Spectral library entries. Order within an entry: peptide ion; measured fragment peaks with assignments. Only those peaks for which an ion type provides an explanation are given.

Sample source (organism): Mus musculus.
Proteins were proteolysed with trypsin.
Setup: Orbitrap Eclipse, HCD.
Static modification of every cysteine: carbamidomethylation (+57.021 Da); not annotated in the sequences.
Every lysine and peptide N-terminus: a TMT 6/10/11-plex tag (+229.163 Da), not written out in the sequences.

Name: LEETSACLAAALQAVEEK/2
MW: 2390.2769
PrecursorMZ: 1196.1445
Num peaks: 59
133.043 3 immonium C(cam)
143.118 1 internal AV-CO
157.133 2 internal LA-CO
171.113 2 internal AV
185.128 2 internal LA
200.103 2 internal QA
201.123 2 internal VE-CO
214.118 3 internal AAA
229.118 2 internal VE
230.170 100 whole tag
231.098 1 internal ET
242.150 4 internal LQ
246.127 2 internal CL-CO
256.165 2 internal LAA
274.122 2 internal CL
313.187 4 internal ALQ
315.259 18 a1
327.203 2 internal LAAA
343.254 22 b1
345.159 5 internal ACL
376.275 31 y1
384.224 3 internal AALQ
416.195 2 internal ACLA
444.301 8 a2
472.296 26 b2
487.307 2 y2-H2O
505.317 14 y2
573.343 10 a3
601.338 21 b3
616.349 4 y3-H2O
634.359 11 y3
674.391 5 a4
684.373 2 b4-H2O
702.385 13 b4
733.426 5 y4
761.422 5 a5
771.406 5 b5-H2O
789.418 14 b5
804.463 7 y5
832.458 5 a6
842.443 5 b6-H2O
860.454 12 b6
915.499 3 y6-NH3
932.523 4 y6
992.488 11 a7
1002.471 1 b7-H2O
1020.483 24 b7
1045.604 4 y7
1105.568 3 a8
1116.639 2 y8
1133.568 8 b8
1134.571 11 b8 isotope
1187.681 2 y9
1188.682 2 y9 isotope
1204.603 11 b9
1275.640 8 b10
1276.642 10 b10 isotope
1346.677 4 b11
1347.678 6 b11 isotope
Certainty: 0.99

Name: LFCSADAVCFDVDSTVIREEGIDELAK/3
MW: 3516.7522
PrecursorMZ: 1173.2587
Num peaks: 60
120.081 8 immonium F
133.043 4 immonium C(cam)
187.071 1 internal AD
201.123 2 internal TV
230.170 100 whole tag
245.076 2 internal DE
248.070 1 internal CS
258.108 2 internal ADA
260.106 2 internal VC
270.145 3 internal STV-H2O
274.103 3 internal SAD
280.111 4 internal FC-CO
288.155 2 internal STV
301.096 1 internal CSA-H2O
308.106 7 internal FC
315.259 25 a1
319.107 2 internal CSA
343.254 39 b1
345.140 3 internal SADA
376.275 27 y1
403.182 1 internal VDST
423.133 11 internal CFD
434.134 4 internal CSAD
447.312 15 y2
462.327 6 a2
490.322 17 b2
522.201 2 internal VCFD
560.397 9 y3
622.358 8 a3
650.353 11 b3
671.429 3 y4-H2O
689.439 14 y4
709.390 5 a4
719.374 1 b4-H2O
737.385 9 b4
780.427 3 a5
804.466 5 y5
808.421 6 b5
894.997 9 y14++
895.499 13 y14++ isotope
923.448 39 b6
966.490 2 a7
974.570 6 y7
994.485 21 b7
1002.044 4 y16++
1065.559 3 a8
1085.601 2 y8-H2O
1093.553 14 b8
1103.613 3 y8
1232.653 3 y9
1253.583 3 b9
1298.162 1 y21++
1298.660 4 y21++ isotope
1371.728 2 y10-NH3
1515.682 4 b11
1516.681 4 b11 isotope
1729.771 1 b13
1730.778 2 b13 isotope
1788.982 1 y14
1789.991 2 y14 isotope
Certainty: 0.99

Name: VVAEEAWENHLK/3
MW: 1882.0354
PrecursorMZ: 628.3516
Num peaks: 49
110.071 56 immonium H
143.118 3 internal VA-CO
159.092 61 immonium W
171.113 4 internal VA
201.087 4 internal AE
223.155 5 internal HL-CO
224.114 3 internal NH-CO
230.170 100 whole tag
251.150 4 internal HL
252.109 7 internal NH
258.123 3 internal AW
301.243 18 a1
313.713 11 y3++
316.129 2 internal WE
329.238 33 b1
330.129 3 internal AEE
359.249 3 y1-NH3
362.221 3 y4-NH3++
363.141 3 internal ENH-H2O
376.275 89 y1
381.151 4 internal ENH
400.312 5 a2
401.167 3 internal AEEA
426.250 2 y5-H2O++
426.743 4 y5-NH3++
428.307 27 b2
471.350 3 a3
489.359 73 y2
499.344 30 b3
519.781 2 y6-NH3++
528.297 3 y6++
622.675 4 prec-NH3+++
626.418 17 y3
723.434 5 y4-NH3
729.434 14 a5
740.461 12 y4
757.428 68 b5
800.471 6 a6
810.453 3 b6-H2O
828.465 64 b6
851.491 3 y5-H2O
852.480 5 y5-NH3
869.503 9 y5
986.546 6 a7
1014.537 10 b7
1055.584 2 y6
1143.585 10 b8
1229.633 2 a9
1257.627 7 b9
Certainty: 0.99

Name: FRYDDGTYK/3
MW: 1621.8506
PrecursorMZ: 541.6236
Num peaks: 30
112.087 3 immonium R-NH3
120.081 14 immonium F
136.076 65 immonium Y
230.170 100 whole tag
267.173 17 b2++
270.173 4 y2++
279.097 4 internal YD
349.244 8 a1
376.275 75 y1
377.238 16 b1
406.218 62 b4++
463.732 60 b5++
492.242 6 b6++
516.312 38 b2-NH3
533.339 4 b2
533.760 4 b7-H2O++
535.620 4 prec-H2O+++
539.338 50 y2
640.386 12 y3
679.376 12 b3-NH3
697.407 45 y4
794.403 21 b4-NH3
811.429 9 b4
812.433 17 y5
909.430 18 b5-NH3
926.456 18 b5
966.449 9 b6-NH3
983.477 4 b6
1067.501 5 b7-NH3
1090.522 6 y7
Certainty: 0.99